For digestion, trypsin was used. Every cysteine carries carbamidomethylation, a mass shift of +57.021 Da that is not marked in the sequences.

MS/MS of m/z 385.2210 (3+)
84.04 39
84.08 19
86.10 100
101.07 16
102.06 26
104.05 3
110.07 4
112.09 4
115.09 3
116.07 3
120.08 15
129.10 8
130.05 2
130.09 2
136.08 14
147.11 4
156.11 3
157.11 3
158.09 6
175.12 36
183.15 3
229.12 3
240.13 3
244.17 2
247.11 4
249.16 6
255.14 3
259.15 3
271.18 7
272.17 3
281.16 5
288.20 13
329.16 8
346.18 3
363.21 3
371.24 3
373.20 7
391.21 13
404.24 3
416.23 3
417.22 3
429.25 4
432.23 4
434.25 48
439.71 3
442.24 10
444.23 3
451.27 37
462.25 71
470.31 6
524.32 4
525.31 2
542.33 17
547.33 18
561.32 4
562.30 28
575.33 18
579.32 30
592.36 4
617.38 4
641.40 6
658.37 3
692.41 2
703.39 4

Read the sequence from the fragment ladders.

With a charge of 3+, the precursor at m/z 385.2210 amounts to 1152.641 Da as a neutral molecule.

y ladder, read from the C-terminal end, beginning with water plus a proton (19.018):
y1 175.12: +156.10 = R
y2 288.20: +113.08 = L/I
y3 451.27: +163.07 = Y
y4 579.32: +128.05 = Q
y5 692.41: +113.09 = L/I
From the end of the y ladder to the whole peptide (MH+): 461.24 = a gap (residues unknown)

Here is the b series, read from the N-terminus and starting from a proton (1.007):
b(n) 391.21: +390.20 = a gap (residues unknown)
b(n) 462.25: +71.04 = A
b(n) 575.33: +113.08 = L/I
b(n) 703.39: +128.06 = Q
Remaining mass between the last b ion and MH+ - H2O: 432.25 = a gap (residues unknown)

What the steps support is (390.20 Da)ALQYLR; they leave the rest open. Any L could be I.

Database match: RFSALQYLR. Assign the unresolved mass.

The gap of 390.20 is RFS, calculated 390.202.
Whole peptide: calculated 1152.640 Da, measured 1152.641.

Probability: 99%
Matched peaks: y1 175.12 | y2 288.20 | y3 451.27 | y4 579.32 | y5 692.41 | b3 391.21 | b4 462.25 | b5 575.33 | b6 703.39 | y1-18 157.11 | y1-17 158.09 | y2-17 271.18 | y4-18 561.32 | y4-17 562.30 | b3-18 373.20 | b4-18 444.23 | a3 363.21 | a4 434.25 | a5 547.33 | imm. Q-17 84.04 | imm. L/I 86.10 | imm. Q 101.07 | imm. R-17 112.09 | imm. F 120.08 | imm. Y 136.08